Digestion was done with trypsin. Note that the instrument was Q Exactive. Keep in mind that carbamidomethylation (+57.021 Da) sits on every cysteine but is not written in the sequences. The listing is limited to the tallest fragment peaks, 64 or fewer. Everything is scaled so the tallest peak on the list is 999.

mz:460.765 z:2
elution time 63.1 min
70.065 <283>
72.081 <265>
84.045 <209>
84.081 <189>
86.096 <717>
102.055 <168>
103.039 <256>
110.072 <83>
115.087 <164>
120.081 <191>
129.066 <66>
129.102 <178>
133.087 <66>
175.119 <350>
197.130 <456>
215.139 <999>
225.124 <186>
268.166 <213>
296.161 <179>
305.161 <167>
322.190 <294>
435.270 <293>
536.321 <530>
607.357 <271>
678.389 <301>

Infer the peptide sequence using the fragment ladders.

The 2+ precursor ion, m/z 460.765, has neutral mass 919.515 Da.

y-ion series, C-terminus onward, starting at 19.018 (water plus a proton):
y1 175.119: +156.101 = R
y2 322.190: +147.071 = F
y3 435.270: +113.080 = L/I
y4 536.321: +101.051 = T
y5 607.357: +71.036 = A
y6 678.389: +71.032 = A
The whole peptide (MH+) lies 242.13 above the last y ion, matching a mass that would fit E + L/I, or K + N

Together the steps give <gap 242.13>AATLFR, with each open stretch written as its mass. Leu and Ile weigh the same, so both are written L.

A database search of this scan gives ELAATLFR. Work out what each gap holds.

EL weighs 242.127, for the gap of 242.13.
Whole peptide: calculated 919.513 Da, measured 919.515.

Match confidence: very strong
What each peak is:
immonium E-H2O 84.045
immonium L/I 86.096
a1 102.055
immonium F 120.081
y1 175.119
a2 215.139
b2-H2O 225.124
b3-H2O 296.161
y2-NH3 305.161
y2 322.190
y3 435.270
y4 536.321
y5 607.357
y6 678.389